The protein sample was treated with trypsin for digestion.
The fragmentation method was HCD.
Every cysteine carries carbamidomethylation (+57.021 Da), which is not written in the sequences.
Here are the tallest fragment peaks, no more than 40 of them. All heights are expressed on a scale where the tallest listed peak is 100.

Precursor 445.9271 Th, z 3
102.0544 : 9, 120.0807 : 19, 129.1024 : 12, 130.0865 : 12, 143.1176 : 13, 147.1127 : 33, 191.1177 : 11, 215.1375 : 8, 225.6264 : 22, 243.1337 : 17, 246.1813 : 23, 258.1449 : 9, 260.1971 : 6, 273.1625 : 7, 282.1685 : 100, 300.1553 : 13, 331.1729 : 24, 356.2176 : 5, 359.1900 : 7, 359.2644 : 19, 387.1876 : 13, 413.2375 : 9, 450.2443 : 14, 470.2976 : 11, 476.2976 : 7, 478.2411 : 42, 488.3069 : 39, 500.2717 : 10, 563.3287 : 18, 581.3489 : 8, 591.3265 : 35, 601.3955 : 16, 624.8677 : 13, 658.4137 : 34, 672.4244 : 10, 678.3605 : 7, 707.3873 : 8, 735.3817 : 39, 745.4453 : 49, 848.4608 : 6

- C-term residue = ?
  K, lysine.

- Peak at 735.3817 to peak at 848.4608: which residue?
  Gap of 113.0791 observed, consistent with residue mass 113.0841 for leucine or isoleucine (L/I).

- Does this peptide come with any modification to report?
  The answer is no.

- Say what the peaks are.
  y1 at 147.1127; y2 at 246.1813; y3 at 359.2644; y4 at 488.3069; y5 at 601.3955; y6 at 658.4137; y7 at 745.4453; y10 2+ at 581.3489; y11 2+ at 624.8677; b3 at 331.1729; b4 at 478.2411; b5 at 591.3265; b6 at 678.3605; b7 at 735.3817; b8 at 848.4608; y1-H2O at 129.1024; y1-NH3 at 130.0865; y4-H2O at 470.2976; b7-H2O 2+ at 359.1900; a4 at 450.2443; a5 at 563.3287; a7 at 707.3873; internal LE-CO at 215.1375; internal LE at 243.1337; internal LSG at 258.1449; internal GLE at 300.1553; internal LEL at 356.2176; internal SGLE at 387.1876; internal GLEL at 413.2375; immonium E at 102.0544; immonium F at 120.0807

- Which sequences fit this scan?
  #1 SSRFLSGLELVK - 0.99

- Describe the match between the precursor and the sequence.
  The m/z should be 445.9259 in theory, so the error is +2.7 ppm.

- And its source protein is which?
  EKC/KEOPS complex subunit TP53RK (TP53RK, Q96S44), residues 29 to 40.

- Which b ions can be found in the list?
  b3, b4, b5, b6, b7 and b8.

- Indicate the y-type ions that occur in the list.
  y1, y2, y3, y4, y5, y6, y7, y10 and y11.